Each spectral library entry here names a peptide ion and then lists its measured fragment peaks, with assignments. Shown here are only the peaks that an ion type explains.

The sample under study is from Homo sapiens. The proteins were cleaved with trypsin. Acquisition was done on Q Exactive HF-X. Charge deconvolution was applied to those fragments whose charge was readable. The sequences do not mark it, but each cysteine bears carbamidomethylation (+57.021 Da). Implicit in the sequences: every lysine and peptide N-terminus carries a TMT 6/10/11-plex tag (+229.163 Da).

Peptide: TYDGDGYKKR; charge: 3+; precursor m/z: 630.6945
112.087, 2.6 (Imm-R-NH3)
136.076, 1.6 (Imm-Y)
158.093, 1.3 (y1-NH3)
175.119, 13.7 (y1)
230.171, 33.9 (cleaved tag)
303.224, 2.3 (a1)
331.219, 6.2 (b1)
494.283, 2.0 (b2)
609.310, 16.6 (b3)
624.692, 5.9 (precursor-H2O+++)
781.359, 18.0 (b5)
1092.696, 8.8 (y5-NH3)
1109.722, 50.6 (y5)
1264.745, 4.7 (y7-NH3)
1281.771, 23.0 (y7)
1396.799, 2.9 (y8)
1559.857, 4.2 (y9)
1715.954, 1.9 (b9)
1890.071, 100.0 (precursor)
Confidence: 99%